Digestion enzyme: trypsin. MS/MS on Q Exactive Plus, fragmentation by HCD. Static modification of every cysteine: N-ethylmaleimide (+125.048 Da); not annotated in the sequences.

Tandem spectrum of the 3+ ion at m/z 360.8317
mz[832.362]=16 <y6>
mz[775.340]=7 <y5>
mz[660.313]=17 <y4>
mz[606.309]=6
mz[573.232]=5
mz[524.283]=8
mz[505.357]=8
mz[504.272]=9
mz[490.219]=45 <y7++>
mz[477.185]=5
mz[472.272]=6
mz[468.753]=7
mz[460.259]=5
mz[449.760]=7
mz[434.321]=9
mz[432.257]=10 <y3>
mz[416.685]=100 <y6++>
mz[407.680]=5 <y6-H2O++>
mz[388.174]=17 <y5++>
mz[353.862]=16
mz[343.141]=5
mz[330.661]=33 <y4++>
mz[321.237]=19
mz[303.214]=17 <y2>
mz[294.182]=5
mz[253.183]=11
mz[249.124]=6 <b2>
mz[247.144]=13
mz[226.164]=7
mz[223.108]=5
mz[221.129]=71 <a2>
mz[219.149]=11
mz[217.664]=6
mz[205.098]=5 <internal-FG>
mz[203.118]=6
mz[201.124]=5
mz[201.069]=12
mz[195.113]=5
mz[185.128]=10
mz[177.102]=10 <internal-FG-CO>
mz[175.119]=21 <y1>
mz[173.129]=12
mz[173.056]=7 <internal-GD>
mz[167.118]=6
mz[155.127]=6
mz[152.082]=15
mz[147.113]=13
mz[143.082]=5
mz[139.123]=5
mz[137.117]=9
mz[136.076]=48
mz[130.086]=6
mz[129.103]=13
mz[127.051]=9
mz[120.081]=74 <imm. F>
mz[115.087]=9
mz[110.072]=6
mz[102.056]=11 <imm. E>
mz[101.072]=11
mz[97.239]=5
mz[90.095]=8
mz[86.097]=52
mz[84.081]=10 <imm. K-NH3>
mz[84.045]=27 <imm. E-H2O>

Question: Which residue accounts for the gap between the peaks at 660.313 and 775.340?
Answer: The spacing of 115.027 matches aspartate (D), whose residue mass is 115.027.

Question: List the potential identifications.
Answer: TFGDCEKR - firm, 99%

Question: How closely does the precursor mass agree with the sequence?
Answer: Taking 360.8308 as the calculated m/z, the error equals +2.5 ppm.